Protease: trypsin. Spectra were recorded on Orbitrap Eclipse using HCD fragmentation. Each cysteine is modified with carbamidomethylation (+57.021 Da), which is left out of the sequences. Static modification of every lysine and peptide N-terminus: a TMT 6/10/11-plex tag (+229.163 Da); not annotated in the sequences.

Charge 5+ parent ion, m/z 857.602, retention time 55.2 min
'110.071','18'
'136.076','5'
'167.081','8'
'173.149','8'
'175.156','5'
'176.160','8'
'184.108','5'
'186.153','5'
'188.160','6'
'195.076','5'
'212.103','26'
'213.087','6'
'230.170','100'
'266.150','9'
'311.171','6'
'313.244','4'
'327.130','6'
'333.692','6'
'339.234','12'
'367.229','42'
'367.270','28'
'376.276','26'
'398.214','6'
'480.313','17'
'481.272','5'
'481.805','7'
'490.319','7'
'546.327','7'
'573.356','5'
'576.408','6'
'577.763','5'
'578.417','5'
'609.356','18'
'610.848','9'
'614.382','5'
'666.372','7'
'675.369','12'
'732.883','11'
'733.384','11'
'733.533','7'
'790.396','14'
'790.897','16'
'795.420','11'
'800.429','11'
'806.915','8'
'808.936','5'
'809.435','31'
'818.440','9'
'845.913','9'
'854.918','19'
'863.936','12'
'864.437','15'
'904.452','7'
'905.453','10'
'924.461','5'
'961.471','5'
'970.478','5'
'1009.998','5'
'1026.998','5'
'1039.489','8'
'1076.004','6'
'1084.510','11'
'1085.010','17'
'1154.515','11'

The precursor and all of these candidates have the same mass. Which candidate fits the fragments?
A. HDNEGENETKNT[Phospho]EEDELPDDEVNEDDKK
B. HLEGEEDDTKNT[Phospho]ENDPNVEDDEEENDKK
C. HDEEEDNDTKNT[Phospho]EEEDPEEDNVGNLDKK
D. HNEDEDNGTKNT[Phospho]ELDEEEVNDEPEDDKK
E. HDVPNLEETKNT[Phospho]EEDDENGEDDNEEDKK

B: HLEGEEDDTKNT[Phospho]ENDPNVEDDEEENDKK.

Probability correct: 0.98
Peak identities: 110.071 (imm H) | 184.108 (internal PN-CO) | 212.103 (internal PN) | 213.087 (internal DP) | 230.170 (tag ion) | 311.171 (internal PNV) | 327.130 (internal NDP) | 333.692 (b4++) | 339.234 (a1+) | 367.229 (b1+) | 367.270 (y2++) | 376.276 (y1+) | 398.214 (b5++) | 480.313 (b2+) | 481.805 (y4++) | 546.327 (y5++) | 573.356 (internal TKN) | 577.763 (b8++) | 609.356 (b3+) | 610.848 (y6++) | 666.372 (b4+) | 675.369 (y7++) | 732.883 (y8++) | 733.384 (y8++ isotope) | 733.533 (y2+) | 790.396 (y9++) | 790.897 (y9++ isotope) | 795.420 (b5+) | 806.915 (b10++) | 845.913 (y10-H2O++) | 854.918 (y10++) | 863.936 (b11++) | 864.437 (b11++ isotope) | 904.452 (y11++) | 905.453 (b12-H3PO4++) | 924.461 (b6+) | 961.471 (y12++) | 1009.998 (y13++) | 1026.998 (b14-H3PO4++) | 1039.489 (b7+) | 1084.510 (b15-H3PO4++) | 1085.010 (b15-H3PO4++ isotope) | 1154.515 (b8+)